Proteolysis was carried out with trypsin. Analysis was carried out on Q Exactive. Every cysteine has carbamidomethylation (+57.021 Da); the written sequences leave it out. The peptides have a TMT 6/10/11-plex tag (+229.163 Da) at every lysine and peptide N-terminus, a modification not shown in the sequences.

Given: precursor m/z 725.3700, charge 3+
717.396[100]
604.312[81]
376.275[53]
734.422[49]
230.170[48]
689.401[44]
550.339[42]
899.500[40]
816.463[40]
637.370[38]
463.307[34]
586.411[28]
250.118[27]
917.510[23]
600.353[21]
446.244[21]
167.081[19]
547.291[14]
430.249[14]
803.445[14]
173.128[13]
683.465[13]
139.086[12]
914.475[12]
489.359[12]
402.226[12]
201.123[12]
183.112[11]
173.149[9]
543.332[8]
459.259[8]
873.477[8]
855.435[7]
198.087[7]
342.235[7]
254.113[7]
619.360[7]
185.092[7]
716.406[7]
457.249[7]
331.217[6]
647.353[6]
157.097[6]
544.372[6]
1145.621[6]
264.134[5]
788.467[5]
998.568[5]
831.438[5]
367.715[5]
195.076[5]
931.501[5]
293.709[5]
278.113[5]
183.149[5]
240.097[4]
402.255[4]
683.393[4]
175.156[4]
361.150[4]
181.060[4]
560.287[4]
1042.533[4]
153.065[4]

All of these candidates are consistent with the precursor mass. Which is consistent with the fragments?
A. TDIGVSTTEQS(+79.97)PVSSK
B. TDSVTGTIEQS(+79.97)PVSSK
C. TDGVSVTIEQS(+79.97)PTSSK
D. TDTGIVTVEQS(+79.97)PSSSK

Answer: D

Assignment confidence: secure, 99%
Peaks accounted for: 157.097 (int. PS-28), 167.081 (int. PS-18), 173.128 (int. VT-28), 183.112 (int. VT-18), 185.092 (int. PS), 201.123 (int. VT), 230.170 (whole tag), 331.217 (b1), 367.715 (y5^2), 376.275 (y1), 402.226 (y6-98^2), 446.244 (b2), 463.307 (y2), 547.291 (b3), 550.339 (y3), 604.312 (b4), 619.360 (y4-18), 637.370 (y4), 689.401 (a5), 716.406 (y5-18), 717.396 (b5), 734.422 (y5), 788.467 (a6), 803.445 (y6-98), 816.463 (b6), 899.500 (b7-18), 917.510 (b7), 931.501 (y7-98), 998.568 (b8-18), 1145.621 (b9)